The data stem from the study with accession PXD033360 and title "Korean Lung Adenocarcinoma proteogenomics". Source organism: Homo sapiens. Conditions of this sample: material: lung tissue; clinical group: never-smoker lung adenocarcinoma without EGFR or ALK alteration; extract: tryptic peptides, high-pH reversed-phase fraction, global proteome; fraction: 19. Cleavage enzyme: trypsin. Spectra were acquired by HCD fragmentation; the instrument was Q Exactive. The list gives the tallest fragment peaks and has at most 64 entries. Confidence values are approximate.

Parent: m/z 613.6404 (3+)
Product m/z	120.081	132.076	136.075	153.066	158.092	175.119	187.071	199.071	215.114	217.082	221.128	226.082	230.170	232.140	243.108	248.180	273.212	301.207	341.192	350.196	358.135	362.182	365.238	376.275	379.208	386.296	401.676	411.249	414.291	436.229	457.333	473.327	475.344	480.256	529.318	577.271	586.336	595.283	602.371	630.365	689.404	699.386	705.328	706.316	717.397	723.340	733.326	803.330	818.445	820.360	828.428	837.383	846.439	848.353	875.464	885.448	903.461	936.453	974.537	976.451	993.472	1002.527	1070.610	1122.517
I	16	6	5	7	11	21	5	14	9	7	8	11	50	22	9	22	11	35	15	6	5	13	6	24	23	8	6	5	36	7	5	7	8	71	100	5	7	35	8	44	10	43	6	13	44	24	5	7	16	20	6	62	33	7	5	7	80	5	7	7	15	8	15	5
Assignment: [+229.1629]-ALDTSEGVNQDTFGR - 0.99
Mods: a TMT 6/10/11-plex tag on the N-terminus; Theoretical neutral mass: 1837.9009 Da; Error: -0.8 ppm; Matched intensity: 83%; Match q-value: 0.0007; From protein: Collagen alpha-3(VI) chain (COL6A3, P12111); Neutral mass: 1837.899 Da; Cleavage: one end was not made by the enzyme; Stretches of unproven order: none
Matched peaks: [(120.081, "immonium F"), (158.092, "y1-NH3"), (175.119, "y1"), (187.071, "internal EG"), (199.071, "internal DT-H2O"), (215.114, "y2-NH3"), (217.082, "internal DT"), (230.170, "whole tag"), (232.140, "y2"), (243.108, "internal NQ"), (273.212, "a1"), (301.207, "b1"), (358.135, "internal NQD"), (379.208, "y3"), (386.296, "a2"), (414.291, "b2"), (480.256, "y4"), (529.318, "b3"), (577.271, "y5-H2O"), (595.283, "y5"), (602.371, "a4"), (630.365, "b4"), (689.404, "a5"), (699.386, "b5-H2O"), (705.328, "y6-H2O"), (706.316, "y6-NH3"), (717.397, "b5"), (723.340, "y6"), (818.445, "a6"), (820.360, "y7-NH3"), (828.428, "b6-H2O"), (837.383, "y7"), (846.439, "b6"), (875.464, "a7"), (885.448, "b7-H2O"), (903.461, "b7"), (936.453, "y8"), (974.537, "a8"), (976.451, "y9-NH3"), (993.472, "y9"), (1002.527, "b8"), (1122.517, "y10")]